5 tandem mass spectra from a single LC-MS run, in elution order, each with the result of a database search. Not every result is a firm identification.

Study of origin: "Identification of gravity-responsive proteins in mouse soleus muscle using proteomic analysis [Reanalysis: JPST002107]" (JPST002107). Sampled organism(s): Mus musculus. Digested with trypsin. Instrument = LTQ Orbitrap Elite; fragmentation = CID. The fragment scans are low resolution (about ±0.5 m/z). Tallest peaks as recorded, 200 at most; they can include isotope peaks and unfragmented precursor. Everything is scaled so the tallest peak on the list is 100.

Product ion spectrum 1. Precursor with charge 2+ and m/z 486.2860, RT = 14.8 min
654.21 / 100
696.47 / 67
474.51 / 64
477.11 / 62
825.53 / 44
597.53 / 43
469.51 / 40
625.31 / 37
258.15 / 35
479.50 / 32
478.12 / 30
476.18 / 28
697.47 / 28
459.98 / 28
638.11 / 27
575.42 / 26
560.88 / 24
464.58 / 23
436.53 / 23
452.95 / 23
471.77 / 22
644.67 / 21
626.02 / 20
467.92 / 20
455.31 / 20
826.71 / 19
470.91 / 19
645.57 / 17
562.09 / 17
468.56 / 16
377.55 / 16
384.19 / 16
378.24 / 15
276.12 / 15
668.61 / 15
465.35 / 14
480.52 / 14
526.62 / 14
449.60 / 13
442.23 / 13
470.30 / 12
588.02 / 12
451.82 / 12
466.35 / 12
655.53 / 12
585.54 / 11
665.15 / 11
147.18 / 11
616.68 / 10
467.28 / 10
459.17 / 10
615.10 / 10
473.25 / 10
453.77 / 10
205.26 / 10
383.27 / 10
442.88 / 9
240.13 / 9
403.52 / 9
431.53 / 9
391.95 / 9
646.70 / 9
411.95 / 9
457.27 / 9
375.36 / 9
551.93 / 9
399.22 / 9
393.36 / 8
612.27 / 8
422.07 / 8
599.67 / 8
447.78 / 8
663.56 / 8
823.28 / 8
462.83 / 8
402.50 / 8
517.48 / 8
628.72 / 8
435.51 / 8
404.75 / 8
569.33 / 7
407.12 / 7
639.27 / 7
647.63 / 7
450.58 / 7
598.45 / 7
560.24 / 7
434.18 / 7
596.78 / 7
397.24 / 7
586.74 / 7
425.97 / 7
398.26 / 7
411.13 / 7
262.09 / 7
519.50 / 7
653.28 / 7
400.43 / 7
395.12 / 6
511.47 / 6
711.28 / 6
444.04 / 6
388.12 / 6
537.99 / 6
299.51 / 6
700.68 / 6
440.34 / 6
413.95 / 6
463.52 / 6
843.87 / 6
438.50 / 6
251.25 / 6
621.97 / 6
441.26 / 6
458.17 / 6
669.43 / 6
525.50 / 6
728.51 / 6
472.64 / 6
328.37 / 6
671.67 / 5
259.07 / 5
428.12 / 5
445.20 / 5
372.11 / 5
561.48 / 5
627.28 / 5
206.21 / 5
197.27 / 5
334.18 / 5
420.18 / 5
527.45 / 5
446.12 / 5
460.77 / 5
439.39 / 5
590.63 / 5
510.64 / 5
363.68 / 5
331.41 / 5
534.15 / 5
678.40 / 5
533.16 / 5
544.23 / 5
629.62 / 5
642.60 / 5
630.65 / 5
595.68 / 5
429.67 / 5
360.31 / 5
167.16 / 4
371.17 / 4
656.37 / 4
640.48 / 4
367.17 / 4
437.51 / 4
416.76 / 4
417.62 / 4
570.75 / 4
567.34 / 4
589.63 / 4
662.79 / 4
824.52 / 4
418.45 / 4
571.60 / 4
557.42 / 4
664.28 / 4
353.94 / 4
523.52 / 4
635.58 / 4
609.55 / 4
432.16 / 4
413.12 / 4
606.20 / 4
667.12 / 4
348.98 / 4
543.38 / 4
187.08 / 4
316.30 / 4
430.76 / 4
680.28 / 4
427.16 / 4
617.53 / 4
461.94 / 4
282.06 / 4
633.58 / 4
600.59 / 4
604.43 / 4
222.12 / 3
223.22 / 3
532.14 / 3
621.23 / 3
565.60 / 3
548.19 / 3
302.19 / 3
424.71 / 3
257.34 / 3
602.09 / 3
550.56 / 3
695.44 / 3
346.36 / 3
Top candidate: [Carbamidomethyl]-RIAQAVEK, low, 50% / something else, low, 50%
Ion assignments: b6 at 696.47 | precursor-H2O(2+) at 477.11 | b7 at 825.53 | b5 at 597.53 | b6 13C at 697.47 | b7 13C at 826.71 | y2 at 276.12 | y1 at 147.18 | y3 at 375.36 | b5 13C at 598.45

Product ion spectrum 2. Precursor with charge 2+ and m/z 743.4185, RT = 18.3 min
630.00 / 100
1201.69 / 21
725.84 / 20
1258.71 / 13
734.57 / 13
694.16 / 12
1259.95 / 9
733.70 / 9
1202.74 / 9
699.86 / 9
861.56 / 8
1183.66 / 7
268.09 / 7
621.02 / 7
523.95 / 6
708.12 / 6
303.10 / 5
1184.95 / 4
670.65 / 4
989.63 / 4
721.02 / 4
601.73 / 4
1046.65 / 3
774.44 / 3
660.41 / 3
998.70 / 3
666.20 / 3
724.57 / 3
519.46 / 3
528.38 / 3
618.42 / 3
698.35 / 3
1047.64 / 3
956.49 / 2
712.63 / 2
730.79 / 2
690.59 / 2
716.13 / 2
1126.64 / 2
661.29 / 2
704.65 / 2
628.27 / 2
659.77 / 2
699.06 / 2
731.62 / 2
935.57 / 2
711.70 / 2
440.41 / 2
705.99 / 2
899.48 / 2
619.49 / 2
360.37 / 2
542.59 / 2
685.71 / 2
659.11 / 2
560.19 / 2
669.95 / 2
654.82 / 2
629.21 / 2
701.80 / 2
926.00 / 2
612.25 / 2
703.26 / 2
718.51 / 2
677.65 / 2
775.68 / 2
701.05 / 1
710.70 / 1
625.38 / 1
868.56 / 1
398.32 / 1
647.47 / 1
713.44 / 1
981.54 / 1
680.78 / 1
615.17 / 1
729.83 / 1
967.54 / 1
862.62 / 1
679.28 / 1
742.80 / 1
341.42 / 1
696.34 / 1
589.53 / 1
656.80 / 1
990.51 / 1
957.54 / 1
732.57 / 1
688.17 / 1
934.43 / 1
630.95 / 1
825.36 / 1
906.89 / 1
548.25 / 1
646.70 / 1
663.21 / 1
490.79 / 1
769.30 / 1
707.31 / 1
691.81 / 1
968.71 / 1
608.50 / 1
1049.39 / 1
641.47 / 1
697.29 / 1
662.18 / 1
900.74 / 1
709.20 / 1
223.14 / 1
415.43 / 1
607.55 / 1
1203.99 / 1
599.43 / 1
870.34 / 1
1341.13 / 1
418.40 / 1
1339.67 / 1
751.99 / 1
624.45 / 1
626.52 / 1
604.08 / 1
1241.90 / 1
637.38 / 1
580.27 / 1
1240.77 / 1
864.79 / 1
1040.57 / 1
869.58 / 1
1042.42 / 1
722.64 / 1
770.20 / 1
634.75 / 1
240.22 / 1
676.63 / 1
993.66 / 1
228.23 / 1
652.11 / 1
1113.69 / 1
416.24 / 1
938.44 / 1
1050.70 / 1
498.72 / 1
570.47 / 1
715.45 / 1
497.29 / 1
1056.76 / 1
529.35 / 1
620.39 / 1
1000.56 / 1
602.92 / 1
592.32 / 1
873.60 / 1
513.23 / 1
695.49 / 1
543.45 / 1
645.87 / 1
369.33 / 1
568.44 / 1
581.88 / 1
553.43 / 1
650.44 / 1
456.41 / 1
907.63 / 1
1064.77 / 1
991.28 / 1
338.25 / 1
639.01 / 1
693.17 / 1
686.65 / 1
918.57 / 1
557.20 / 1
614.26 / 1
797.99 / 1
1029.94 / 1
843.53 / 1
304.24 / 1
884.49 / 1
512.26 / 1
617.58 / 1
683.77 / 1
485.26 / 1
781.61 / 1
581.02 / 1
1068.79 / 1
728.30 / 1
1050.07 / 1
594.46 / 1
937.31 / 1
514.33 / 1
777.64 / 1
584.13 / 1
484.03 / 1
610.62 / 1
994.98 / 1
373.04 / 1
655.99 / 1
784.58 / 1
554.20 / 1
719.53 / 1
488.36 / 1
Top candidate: VKPDK[Carbamidomethyl]SGVVTDGVK, moderate, 70% / something else, very low, 30%
Ion assignments: y12(2+) at 630.00 | y12 at 1258.71 | precursor-H2O(2+) at 734.57 | y13(2+) at 694.16 | y9 at 861.56 | b11 at 1183.66 | y10(2+) at 523.95 | y3 at 303.10 | y10 at 1046.65 | y8 at 774.44 | y5 at 519.46 | y6 at 618.42 | y10 13C at 1047.64 | y9 13C at 862.62

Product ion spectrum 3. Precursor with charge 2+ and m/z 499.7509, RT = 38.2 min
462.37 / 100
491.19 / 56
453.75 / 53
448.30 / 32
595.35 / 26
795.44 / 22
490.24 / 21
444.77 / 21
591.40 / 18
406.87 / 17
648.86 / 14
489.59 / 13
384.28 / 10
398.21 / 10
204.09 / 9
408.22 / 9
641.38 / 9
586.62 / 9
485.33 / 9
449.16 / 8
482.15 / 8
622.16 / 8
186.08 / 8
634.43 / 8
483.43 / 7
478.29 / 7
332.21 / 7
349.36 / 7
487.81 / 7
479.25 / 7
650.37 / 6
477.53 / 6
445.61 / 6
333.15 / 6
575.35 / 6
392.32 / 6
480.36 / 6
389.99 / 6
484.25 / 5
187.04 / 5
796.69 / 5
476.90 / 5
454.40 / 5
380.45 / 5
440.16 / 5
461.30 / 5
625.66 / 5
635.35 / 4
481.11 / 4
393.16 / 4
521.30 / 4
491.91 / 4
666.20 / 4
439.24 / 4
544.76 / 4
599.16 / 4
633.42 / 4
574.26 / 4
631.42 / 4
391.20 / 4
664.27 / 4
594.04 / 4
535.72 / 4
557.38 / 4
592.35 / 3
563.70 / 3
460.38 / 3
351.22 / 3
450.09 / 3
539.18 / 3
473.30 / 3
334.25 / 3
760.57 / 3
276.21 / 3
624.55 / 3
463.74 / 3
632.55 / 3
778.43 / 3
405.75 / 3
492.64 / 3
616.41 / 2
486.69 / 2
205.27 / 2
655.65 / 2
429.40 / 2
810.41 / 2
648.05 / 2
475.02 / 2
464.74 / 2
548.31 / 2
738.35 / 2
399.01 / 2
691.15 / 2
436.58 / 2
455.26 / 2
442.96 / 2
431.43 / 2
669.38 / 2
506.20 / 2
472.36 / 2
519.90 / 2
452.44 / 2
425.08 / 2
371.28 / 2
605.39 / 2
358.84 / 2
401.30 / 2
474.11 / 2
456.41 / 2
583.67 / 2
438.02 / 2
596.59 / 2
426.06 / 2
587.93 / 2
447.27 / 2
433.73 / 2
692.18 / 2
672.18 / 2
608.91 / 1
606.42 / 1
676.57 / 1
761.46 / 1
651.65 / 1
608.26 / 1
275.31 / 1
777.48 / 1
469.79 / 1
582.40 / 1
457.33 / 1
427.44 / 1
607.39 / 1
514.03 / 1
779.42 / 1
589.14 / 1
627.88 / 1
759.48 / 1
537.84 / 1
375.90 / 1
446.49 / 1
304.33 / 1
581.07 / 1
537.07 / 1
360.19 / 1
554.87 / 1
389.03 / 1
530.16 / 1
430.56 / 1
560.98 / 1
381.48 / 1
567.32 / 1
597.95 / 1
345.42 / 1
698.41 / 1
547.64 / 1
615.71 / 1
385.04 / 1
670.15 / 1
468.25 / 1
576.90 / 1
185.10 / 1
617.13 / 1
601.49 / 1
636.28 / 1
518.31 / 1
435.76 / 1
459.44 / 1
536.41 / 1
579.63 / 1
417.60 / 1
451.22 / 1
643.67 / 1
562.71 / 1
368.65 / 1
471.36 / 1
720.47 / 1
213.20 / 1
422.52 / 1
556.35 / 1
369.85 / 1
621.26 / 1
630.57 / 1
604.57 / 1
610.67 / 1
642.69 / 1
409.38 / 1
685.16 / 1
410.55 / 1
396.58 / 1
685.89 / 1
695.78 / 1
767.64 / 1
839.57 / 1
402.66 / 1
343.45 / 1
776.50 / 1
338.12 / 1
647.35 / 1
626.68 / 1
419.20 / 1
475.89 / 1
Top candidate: [Carbamidomethyl]-YKELGFQG, low, 40% / YK[Carbamidomethyl]ELGFQG, very low, 35% / something else, very low, 25%
Ion assignments, assuming the first: b7(2+) at 462.37 | precursor-H2O(2+) at 491.19 | b6 at 795.44 | b4 at 591.40 | b6(2+) at 398.21 | y2 at 204.09 | y4 at 408.22 | b3 at 478.29 | b2-NH3 at 332.21 | b2 at 349.36 | y6 at 650.37 | b3-NH3 at 461.30 | y5 at 521.30 | b4-NH3 at 574.26 | b4 13C at 592.35 | y3 at 351.22 | y4 13C at 409.38

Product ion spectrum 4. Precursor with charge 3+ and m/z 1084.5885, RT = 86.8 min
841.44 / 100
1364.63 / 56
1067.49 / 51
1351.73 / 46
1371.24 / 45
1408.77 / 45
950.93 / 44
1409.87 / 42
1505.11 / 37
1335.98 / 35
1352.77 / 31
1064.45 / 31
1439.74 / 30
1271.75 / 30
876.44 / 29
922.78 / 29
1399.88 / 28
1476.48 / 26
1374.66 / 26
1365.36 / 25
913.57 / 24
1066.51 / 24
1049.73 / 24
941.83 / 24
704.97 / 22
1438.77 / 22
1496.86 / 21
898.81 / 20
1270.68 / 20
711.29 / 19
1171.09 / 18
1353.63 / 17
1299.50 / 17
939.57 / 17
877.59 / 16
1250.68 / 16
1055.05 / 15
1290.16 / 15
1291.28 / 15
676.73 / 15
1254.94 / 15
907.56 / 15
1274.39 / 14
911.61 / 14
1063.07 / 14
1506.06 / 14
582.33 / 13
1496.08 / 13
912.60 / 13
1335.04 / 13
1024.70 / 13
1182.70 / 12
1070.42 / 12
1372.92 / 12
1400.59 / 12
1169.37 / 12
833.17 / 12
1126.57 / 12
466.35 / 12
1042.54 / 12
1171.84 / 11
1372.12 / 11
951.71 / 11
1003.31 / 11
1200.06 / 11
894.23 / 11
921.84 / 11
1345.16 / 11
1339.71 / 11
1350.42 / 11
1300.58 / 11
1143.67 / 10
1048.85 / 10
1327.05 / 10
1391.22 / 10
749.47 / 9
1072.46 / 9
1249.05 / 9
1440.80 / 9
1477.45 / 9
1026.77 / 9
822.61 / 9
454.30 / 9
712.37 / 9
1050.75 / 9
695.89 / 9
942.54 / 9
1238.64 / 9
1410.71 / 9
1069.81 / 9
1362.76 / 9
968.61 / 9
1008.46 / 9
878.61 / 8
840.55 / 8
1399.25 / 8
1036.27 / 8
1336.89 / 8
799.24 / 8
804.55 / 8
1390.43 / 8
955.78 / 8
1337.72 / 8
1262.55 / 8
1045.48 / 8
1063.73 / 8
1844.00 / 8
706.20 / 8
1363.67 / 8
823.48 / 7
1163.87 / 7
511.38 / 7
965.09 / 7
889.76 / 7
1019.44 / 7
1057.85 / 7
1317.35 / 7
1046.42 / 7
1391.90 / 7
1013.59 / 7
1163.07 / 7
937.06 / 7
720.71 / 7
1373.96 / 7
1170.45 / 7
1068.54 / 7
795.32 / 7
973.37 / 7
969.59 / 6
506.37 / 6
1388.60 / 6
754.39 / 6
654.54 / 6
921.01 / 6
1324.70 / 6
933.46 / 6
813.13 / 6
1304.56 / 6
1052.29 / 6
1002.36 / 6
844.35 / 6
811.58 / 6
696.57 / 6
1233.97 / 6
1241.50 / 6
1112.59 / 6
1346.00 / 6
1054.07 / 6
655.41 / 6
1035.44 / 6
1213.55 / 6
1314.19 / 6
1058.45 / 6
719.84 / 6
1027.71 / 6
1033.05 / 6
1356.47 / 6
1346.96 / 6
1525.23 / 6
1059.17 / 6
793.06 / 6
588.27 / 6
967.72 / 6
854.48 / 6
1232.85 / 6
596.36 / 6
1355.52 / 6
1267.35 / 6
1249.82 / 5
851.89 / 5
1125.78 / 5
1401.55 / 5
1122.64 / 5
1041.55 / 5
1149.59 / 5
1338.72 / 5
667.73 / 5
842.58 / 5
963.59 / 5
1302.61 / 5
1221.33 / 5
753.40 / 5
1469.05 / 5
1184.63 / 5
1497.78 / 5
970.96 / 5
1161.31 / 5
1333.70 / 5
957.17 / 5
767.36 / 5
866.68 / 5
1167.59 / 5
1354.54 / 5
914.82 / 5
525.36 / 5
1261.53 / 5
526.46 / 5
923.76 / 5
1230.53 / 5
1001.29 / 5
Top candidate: no reliable match

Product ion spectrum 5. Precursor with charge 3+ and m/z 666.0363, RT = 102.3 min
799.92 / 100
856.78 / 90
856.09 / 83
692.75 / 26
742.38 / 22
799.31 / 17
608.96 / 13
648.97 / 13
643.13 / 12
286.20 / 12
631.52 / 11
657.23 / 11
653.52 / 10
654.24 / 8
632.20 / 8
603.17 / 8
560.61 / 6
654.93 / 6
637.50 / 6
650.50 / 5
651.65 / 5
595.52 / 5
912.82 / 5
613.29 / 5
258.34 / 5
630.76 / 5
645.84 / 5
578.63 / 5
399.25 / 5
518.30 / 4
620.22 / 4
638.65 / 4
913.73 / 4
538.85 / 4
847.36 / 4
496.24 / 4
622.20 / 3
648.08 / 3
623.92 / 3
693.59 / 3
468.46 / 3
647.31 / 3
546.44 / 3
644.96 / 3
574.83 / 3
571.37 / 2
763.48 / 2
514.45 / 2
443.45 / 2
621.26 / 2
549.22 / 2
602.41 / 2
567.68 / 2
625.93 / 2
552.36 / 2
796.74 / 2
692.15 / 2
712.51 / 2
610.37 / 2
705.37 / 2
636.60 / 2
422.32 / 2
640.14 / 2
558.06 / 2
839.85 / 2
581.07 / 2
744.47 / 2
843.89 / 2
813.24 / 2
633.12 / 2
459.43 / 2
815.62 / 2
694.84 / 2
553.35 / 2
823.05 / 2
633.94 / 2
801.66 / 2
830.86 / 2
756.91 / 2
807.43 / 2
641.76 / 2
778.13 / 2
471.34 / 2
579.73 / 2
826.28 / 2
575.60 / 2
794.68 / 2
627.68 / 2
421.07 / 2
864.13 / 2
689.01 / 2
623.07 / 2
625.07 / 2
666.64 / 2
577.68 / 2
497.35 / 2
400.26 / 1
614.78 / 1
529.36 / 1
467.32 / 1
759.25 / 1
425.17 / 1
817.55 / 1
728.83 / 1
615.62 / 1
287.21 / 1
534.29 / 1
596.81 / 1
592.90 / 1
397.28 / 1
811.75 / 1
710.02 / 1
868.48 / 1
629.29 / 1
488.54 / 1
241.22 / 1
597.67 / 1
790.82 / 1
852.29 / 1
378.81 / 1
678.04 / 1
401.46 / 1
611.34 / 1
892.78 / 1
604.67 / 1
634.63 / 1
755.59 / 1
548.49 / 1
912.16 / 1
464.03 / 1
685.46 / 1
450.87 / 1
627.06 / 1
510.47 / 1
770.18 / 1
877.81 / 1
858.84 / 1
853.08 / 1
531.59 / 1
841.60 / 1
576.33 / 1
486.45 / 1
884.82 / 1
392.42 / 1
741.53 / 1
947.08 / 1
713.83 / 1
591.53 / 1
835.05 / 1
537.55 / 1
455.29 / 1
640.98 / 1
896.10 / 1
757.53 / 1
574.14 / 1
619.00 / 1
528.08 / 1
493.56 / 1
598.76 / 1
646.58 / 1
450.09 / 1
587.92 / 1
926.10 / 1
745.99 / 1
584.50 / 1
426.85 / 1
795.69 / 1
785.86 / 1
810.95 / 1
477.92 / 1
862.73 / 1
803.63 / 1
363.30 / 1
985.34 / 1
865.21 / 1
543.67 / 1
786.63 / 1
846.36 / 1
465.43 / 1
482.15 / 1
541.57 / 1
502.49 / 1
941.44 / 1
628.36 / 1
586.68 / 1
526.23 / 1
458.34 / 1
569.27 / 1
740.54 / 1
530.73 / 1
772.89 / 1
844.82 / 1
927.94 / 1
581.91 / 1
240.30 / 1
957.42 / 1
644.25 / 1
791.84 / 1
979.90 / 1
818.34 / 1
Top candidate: DGLLDVVEALQSPLVDK[Carbamidomethyl]K, low, 45% / DGLLDVVEALQSPLVD[Carbamidomethyl]KK, very low, 20% / something else, very low, 35%
Ion assignments, assuming the first: y14(2+) at 799.92 | y15(2+) at 856.09 | y12(2+) at 692.75 | y13(2+) at 742.38 | y16(3+) at 608.96 | y11(2+) at 643.13 | b3 at 286.20 | b6 at 613.29 | y10(2+) at 578.63 | b4 at 399.25 | b5-H2O at 496.24 | y4 at 546.44 | b7 at 712.51 | b5-H2O 13C at 497.35 | b4 13C at 400.26